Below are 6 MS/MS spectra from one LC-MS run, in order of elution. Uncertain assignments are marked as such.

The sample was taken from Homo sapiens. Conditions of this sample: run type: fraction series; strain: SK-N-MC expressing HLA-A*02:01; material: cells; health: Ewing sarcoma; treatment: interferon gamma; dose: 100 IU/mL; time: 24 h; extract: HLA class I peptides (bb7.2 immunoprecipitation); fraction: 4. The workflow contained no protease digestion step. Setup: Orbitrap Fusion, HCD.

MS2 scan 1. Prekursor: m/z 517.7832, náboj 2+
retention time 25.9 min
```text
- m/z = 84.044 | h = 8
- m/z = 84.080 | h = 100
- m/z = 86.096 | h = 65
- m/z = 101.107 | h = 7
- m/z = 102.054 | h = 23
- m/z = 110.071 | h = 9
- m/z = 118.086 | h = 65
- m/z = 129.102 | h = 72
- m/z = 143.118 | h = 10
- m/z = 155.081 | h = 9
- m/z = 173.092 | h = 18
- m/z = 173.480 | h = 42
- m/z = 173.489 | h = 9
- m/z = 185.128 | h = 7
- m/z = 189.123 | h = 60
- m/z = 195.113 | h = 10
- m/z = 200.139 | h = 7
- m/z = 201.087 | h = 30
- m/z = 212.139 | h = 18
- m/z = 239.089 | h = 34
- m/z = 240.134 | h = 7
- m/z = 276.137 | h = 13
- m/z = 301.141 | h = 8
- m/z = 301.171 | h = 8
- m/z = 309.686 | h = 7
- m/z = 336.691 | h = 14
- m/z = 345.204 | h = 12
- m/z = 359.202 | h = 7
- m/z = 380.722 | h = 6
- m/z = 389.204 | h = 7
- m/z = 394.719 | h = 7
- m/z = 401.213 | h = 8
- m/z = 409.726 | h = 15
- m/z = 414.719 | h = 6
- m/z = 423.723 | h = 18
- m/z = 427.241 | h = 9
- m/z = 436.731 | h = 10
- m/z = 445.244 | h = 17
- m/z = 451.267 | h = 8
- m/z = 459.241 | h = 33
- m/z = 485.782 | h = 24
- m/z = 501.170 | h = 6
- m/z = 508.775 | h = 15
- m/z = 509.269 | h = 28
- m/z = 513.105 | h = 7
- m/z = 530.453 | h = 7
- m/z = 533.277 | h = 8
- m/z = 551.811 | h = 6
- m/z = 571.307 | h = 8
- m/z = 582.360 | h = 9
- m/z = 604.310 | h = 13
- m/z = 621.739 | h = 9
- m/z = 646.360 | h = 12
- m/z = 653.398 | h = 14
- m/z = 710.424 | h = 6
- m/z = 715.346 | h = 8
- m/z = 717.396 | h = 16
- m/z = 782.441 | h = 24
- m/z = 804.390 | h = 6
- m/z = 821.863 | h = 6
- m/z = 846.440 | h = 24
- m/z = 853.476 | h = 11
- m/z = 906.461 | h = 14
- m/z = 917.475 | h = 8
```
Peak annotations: -
Peptide call: none found

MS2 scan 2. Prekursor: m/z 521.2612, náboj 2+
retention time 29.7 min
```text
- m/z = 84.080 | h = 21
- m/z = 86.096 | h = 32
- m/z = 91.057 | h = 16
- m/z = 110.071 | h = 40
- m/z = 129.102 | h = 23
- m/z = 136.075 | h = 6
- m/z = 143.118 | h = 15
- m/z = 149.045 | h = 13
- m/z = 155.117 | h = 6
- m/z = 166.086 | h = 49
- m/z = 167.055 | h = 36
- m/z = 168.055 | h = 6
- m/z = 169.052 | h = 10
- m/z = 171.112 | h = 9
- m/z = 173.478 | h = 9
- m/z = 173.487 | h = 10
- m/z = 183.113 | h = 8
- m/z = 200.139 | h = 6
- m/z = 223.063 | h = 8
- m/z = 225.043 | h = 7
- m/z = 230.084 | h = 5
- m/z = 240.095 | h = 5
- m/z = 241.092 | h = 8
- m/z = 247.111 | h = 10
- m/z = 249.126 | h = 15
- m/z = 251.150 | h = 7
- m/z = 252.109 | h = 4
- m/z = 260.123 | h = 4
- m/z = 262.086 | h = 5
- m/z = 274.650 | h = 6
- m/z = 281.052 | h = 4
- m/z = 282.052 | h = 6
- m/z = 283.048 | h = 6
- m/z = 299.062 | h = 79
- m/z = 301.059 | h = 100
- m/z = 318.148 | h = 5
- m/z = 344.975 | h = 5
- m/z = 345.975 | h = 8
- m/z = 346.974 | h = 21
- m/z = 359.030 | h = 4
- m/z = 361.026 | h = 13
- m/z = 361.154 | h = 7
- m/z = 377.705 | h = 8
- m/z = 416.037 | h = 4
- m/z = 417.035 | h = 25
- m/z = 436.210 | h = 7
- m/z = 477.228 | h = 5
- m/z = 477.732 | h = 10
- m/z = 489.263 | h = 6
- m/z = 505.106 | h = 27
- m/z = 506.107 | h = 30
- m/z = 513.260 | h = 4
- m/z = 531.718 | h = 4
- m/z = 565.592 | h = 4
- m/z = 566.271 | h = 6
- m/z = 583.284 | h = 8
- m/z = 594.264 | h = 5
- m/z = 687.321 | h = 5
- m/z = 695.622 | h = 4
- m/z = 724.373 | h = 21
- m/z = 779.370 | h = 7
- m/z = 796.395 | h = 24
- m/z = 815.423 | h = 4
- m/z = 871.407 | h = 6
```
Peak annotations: -
Peptide call: not identified

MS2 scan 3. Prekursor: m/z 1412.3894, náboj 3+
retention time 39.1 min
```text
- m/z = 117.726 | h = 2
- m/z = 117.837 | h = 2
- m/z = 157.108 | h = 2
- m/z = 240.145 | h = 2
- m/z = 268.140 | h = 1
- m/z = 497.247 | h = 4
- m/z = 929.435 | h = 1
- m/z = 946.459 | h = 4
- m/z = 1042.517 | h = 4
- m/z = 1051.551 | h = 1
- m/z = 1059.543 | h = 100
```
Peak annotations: -
Peptide call: unknown

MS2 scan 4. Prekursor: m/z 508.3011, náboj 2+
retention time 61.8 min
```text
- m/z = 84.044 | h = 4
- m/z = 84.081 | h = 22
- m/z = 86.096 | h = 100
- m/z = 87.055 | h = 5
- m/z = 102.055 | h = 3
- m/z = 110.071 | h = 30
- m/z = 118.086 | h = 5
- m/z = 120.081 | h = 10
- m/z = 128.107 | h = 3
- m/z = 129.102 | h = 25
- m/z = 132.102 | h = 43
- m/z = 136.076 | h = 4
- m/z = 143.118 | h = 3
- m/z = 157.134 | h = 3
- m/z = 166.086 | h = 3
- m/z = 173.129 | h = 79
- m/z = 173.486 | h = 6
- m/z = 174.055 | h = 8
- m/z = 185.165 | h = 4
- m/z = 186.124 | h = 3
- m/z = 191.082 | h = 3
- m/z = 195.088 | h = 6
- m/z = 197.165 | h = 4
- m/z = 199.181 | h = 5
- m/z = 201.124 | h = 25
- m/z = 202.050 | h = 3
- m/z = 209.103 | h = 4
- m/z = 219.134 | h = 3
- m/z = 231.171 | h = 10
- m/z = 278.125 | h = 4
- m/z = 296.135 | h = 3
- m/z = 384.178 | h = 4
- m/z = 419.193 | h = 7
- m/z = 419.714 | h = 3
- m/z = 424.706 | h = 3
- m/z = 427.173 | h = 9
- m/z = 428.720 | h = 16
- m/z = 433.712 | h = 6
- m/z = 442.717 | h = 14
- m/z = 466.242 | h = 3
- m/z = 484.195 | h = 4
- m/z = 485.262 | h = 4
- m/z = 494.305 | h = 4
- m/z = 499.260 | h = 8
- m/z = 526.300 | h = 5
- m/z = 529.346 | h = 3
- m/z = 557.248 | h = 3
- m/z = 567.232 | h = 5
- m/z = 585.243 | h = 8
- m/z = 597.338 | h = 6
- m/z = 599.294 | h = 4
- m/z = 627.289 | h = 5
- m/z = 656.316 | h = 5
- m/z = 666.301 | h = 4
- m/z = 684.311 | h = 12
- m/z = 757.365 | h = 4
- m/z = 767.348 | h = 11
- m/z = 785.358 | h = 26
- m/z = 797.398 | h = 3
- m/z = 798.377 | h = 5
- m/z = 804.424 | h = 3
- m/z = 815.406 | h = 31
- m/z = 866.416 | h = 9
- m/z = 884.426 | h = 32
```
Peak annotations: -
Peptide call: no confident match

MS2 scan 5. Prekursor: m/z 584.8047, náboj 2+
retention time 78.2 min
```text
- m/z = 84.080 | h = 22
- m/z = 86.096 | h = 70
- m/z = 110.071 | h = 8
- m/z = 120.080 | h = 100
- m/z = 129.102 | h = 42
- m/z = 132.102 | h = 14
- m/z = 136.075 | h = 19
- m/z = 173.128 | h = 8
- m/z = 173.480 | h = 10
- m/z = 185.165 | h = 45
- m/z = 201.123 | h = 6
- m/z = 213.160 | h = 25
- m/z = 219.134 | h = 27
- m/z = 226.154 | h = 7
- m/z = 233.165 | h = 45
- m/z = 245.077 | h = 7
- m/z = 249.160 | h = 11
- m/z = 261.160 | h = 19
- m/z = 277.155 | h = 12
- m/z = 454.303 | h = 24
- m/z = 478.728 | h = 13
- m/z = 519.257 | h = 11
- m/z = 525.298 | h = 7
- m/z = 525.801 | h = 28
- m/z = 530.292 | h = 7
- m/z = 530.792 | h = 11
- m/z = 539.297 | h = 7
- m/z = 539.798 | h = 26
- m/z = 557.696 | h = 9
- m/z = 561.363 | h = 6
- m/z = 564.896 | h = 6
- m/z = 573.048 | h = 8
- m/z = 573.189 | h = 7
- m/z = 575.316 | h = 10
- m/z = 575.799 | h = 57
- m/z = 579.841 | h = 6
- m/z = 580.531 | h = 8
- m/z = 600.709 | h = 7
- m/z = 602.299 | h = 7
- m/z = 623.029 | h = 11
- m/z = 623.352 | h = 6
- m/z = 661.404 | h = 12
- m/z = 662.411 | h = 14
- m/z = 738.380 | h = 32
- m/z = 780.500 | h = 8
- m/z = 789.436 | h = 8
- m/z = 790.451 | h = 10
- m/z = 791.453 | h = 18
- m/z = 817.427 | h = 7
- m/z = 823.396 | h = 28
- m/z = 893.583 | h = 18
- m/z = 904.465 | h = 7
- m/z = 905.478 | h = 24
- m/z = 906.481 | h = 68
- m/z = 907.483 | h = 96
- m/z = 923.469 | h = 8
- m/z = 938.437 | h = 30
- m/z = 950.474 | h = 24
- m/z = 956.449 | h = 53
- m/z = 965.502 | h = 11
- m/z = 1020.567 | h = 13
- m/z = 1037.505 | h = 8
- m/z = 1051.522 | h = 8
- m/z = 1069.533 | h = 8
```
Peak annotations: -
Peptide call: not identified

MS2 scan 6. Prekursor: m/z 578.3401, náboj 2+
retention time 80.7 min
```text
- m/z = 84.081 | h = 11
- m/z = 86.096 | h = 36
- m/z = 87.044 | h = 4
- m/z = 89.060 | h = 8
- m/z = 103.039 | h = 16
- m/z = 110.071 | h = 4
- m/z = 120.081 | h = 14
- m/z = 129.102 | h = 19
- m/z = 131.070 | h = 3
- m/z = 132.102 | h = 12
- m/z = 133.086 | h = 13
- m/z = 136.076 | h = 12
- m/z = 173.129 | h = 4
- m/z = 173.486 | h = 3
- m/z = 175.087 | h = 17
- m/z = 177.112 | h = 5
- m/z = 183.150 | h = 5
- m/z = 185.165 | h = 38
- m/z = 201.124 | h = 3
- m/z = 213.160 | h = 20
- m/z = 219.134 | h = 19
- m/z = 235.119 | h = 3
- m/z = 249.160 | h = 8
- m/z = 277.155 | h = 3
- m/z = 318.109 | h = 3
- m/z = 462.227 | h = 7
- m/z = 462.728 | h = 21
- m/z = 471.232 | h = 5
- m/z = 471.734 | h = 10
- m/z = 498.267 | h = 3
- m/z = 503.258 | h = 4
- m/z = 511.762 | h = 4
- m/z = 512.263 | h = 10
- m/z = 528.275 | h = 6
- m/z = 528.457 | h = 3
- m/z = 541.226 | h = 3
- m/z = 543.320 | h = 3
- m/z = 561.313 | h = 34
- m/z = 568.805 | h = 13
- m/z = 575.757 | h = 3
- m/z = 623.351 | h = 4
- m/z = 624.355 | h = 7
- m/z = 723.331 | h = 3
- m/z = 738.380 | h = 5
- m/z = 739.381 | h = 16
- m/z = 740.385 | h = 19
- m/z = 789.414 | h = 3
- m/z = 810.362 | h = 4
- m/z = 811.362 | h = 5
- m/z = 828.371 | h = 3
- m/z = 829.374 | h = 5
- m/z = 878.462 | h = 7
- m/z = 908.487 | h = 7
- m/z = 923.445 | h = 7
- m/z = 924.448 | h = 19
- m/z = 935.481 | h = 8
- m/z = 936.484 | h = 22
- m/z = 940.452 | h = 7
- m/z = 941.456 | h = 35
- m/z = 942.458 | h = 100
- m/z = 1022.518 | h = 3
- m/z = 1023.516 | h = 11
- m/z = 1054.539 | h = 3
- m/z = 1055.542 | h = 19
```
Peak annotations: -
Peptide call: unidentified